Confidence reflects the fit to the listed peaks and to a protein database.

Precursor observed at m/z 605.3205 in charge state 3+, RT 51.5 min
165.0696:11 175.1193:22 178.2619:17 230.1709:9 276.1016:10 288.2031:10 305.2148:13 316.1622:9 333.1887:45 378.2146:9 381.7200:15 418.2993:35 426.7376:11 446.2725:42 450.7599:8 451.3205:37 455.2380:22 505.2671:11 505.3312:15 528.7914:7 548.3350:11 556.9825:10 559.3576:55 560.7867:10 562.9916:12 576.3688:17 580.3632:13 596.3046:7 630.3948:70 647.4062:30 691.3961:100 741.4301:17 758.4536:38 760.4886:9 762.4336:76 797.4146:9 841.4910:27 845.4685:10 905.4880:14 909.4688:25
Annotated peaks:
175.1193 y1
333.1887 y3
446.2725 y4
559.3576 y5
630.3948 y6
758.4536 y7
905.4880 y8
418.2993 b1
505.3312 b2
576.3688 b3
691.3961 b4
762.4336 b5
909.4688 b6
316.1622 y3-NH3
741.4301 y7-NH3
841.4910 y8-CH4SO
845.4685 b6-CH4SO
276.1016 M[Oxidation]Q internal
305.2148 tag ion
Interpretation: [TMTpro]-ISADAM[Oxidation]M[Oxidation]QALLGTR [very strong]
PTMs: a TMTpro tag on the N-terminus, oxidation on M6 and oxidation on M7; Formula: C69[13C]7H133N19[15N]2O25S2; Error: -0.1 ppm; Cleavages seen: 12 of 13; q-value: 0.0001
Probably co-isolated: [TMTpro]-VGSVLQEGC[Carbamidomethyl]EK[TMTpro], charge 3, m/z 605.34; its peaks: y1 451.3205, b3 548.3350, y2 580.3632, b4 647.4062, b5 760.4886, y4 797.4146

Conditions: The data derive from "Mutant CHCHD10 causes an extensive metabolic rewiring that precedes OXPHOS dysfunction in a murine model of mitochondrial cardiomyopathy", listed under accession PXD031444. organism=Mus musculus. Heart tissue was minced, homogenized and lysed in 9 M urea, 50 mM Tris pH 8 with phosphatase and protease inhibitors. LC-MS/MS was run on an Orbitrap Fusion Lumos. Sample conditions: material: heart. The proteins were cleaved with trypsin. Mass spectrometer: Orbitrap Fusion Lumos. Fragmentation method: HCD.